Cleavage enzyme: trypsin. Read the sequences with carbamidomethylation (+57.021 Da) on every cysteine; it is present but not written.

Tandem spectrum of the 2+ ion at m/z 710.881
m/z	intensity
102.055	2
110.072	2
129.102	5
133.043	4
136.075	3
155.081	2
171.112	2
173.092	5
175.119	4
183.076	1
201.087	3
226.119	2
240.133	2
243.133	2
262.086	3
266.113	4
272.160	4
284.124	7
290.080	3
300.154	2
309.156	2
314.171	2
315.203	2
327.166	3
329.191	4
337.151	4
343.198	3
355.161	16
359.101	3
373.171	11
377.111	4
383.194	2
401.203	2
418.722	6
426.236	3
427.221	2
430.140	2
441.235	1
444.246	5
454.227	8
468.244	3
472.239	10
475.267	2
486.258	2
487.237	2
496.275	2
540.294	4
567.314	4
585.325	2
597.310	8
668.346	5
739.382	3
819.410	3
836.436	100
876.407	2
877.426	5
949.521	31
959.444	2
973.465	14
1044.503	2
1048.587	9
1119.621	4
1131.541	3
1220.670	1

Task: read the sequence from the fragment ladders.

Precursor: m/z 710.881; charge: 2+; neutral mass: 1419.747 Da.

From a start of water plus a proton (19.018), the y ions read from the C-terminal end:
y1 175.119: +156.101 = R
y3 329.191: +154.072 = a gap that may be G + P (this step gives no order)
y5 540.294: +211.103 = a gap that may be N + P (this step gives no order)
y6 597.310: +57.016 = G
y7 668.346: +71.036 = A
y8 739.382: +71.036 = A
y9 836.436: +97.054 = P
y10 949.521: +113.085 = L/I
y11 1048.587: +99.066 = V
y12 1119.621: +71.034 = A
y13 1220.670: +101.049 = T
Mass difference, last y ion to MH+: 200.08 = a gap that may be A + E (this step gives no order)

Stepping through the b ions from the N-terminus, beginning from a proton (1.007):
b2 201.087: +200.080 = a gap that may be A + E (this step gives no order)
b4 373.171: +172.084 = a gap that may be A + T (this step gives no order)
b5 472.239: +99.068 = V
b6 585.325: +113.086 = L/I

These singly charged ions give only part of the sequence: (200.080 Da)TAVLPAAG(211.103 Da)(154.072 Da)R. L is written for L/I.

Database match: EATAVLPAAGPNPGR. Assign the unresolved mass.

200.080: EA, 200.080 by calculation
211.103: PN, 211.096 by calculation
154.072: PG, 154.074 by calculation
Peptide mass: 1419.747 Da (calculated).

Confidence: 0.99
Labelled peaks: y9 = 836.436; y10 = 949.521; b4-18 = 355.161; b4 = 373.171; b5 = 472.239; y11 = 1048.587; b5-18 = 454.227; y6 = 597.310; b3-18 = 284.124; y9^2+ = 418.722; y7 = 668.346; a5 = 444.246; a2 = 173.092; internal-TAV = 272.160; y5 = 540.294; b6-18 = 567.314; y1 = 175.119; y12 = 1119.621; y3 = 329.191; y8 = 739.382; y9-17 = 819.410; b2 = 201.087; internal-ATAV = 343.198; internal-AGP = 226.119; b6 = 585.325; y10^2+ = 475.267; internal-PAA = 240.133; internal-GP = 155.081; internal-PNP = 309.156; a1 = 102.055; internal-AV = 171.112; y13 = 1220.670; b2-18 = 183.076